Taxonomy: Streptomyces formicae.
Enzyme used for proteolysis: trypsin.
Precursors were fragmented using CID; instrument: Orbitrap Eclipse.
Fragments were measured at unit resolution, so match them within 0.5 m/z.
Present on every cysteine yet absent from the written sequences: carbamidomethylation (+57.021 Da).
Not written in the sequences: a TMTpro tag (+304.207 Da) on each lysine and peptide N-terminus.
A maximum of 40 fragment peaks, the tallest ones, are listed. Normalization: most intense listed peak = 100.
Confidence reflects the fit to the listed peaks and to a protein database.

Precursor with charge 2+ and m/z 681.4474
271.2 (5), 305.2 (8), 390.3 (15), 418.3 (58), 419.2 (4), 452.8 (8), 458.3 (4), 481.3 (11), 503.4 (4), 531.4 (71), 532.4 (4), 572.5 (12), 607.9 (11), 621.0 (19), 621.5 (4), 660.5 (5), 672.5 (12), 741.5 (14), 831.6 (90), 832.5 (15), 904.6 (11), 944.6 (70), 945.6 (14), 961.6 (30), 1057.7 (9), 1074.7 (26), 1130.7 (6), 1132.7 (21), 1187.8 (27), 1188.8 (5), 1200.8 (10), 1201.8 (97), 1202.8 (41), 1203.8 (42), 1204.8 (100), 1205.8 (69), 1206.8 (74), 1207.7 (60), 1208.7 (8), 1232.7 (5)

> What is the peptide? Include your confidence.
LLPLYGIIR
Reliability: 99%
Could also be: none found

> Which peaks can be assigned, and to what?
458.3: y4 | 621.5: y5 | 831.6: y7 | 944.6: y8 | 418.3: b1 | 531.4: b2 | 741.5: b4 | 904.6: b5 | 961.6: b6 | 1074.7: b7 | 1187.8: b8 | 271.2: y2-NH3 | 1057.7: b7-NH3 | 390.3: a1 | 503.4: a2 | 672.5: parent-H2O++ | 419.2: b1 M+1 | 532.4: b2 M+1 | 832.5: y7 M+1 | 945.6: y8 M+1 | 1188.8: b8 M+1